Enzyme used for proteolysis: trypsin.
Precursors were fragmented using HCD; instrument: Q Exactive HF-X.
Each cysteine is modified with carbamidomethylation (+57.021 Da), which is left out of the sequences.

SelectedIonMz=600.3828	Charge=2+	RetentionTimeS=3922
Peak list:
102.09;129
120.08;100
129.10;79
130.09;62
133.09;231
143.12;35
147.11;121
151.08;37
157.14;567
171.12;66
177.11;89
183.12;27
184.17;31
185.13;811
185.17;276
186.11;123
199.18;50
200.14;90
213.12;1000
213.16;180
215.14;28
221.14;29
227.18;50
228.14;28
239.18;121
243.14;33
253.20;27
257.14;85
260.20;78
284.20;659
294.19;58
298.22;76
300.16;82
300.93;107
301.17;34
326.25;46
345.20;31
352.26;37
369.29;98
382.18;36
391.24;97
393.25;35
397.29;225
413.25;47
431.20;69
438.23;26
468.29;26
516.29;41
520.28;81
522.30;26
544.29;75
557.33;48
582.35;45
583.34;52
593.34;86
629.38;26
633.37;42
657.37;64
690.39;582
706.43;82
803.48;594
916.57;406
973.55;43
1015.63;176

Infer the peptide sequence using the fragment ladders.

Precursor m/z 600.3828, charge 2+, neutral mass 1198.751 Da.

We read the y series from the C-terminus, starting from water plus a proton (19.018):
y1 147.11: +128.09 = K
y2 260.20: +113.09 = L/I
y3 391.24: +131.04 = M
y4 520.28: +129.04 = E
y5 633.37: +113.09 = L/I
y6 690.39: +57.02 = G
y7 803.48: +113.09 = L/I
y8 916.57: +113.09 = L/I
y9 1015.63: +99.06 = V
Taking the last y ion from MH+ leaves 184.13 = maybe A + L/I; order not shown

b-ion ladder, read starting at the N-terminus, from a single proton (1.007):
b2 185.13: +184.12 = maybe A + L/I; order not shown
b3 284.20: +99.07 = V
b4 397.29: +113.09 = L/I

Together the steps give {184.12}VLLGLEMLK, with each open stretch written as its mass. Mass does not tell L from I, so L stands for either.

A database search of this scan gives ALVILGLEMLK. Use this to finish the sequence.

AL accounts for the 184.12 gap (calc. 184.121).
Its calculated mass is 1198.736 Da, and the precursor gives 1198.751.

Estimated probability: 0.99
Matched peaks: 185.13: b2 | 284.20: b3 | 803.48: y7 | 690.39: y6 | 157.14: a2 | 916.57: y8 | 185.17: internal-LV-CO | 397.29: b4 | 213.16: internal-LV | 1015.63: y9 | 147.11: y1 | 369.29: a4 | 391.24: y3 | 300.16: internal-GLE | 520.28: y4 | 129.10: y1-H2O | 260.20: y2 | 431.20: internal-GLEM | 171.12: internal-LG | 130.09: y1-NH3 | 199.18: internal-IL-CO | 227.18: internal-IL | 413.25: internal-LGLE | 326.25: internal-LVI | 633.37: y5 | 143.12: internal-LG-CO | 243.14: internal-LE | 215.14: internal-LE-CO